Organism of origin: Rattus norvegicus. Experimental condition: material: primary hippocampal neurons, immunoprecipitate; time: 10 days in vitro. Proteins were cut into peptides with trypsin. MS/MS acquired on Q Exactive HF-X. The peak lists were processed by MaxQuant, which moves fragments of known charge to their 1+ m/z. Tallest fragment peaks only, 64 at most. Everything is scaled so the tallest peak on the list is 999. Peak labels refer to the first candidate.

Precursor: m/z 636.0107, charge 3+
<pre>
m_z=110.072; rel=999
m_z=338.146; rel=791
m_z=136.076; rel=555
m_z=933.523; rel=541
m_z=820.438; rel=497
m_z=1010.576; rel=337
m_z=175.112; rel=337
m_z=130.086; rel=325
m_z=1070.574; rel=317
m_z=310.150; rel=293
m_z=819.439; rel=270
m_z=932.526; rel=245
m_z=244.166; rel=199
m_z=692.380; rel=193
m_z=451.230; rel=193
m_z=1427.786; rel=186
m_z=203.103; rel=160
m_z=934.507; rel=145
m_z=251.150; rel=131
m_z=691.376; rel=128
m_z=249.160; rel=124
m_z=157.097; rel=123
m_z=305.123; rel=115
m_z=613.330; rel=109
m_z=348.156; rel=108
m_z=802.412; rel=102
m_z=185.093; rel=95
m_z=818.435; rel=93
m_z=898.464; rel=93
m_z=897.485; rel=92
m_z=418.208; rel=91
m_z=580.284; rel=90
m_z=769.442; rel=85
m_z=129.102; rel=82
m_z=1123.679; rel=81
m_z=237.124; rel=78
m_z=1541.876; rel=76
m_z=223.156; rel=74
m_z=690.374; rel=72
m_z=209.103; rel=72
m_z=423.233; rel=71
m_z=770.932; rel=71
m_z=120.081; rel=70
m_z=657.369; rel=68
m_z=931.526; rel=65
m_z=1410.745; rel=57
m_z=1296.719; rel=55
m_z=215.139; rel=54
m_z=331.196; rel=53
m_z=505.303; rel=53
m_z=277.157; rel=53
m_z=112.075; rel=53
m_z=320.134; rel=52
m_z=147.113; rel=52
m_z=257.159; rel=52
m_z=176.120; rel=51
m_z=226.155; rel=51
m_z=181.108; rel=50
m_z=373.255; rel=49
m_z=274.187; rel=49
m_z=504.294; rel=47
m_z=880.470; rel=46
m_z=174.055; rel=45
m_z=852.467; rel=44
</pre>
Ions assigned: {"110.072": "Imm-H", "136.076": "Imm-Y", "130.086": "y1-NH3", "244.166": "y4(2+)", "1427.786": "y12", "203.103": "b2", "348.156": "b3-H2O", "185.093": "b2-H2O", "129.102": "y1-H2O", "770.932": "y13(2+)", "120.081": "Imm-F", "1410.745": "y12-NH3", "147.113": "y1", "257.159": "y2-H2O", "880.470": "b15(2+)", "852.467": "y14(2+)"}
Candidates:
1. TTYLLFLHDPSMVLQK (fairly confident, 90%)
Modifications: none; Elemental formula: C89H140N20O24S; Monoisotopic mass: 1905.0070 Da; Matched intensity: 31%; Backbone bonds with an ion: 5 of 15; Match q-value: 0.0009; Organism: Rattus norvegicus; Observed mass: 1905.010 Da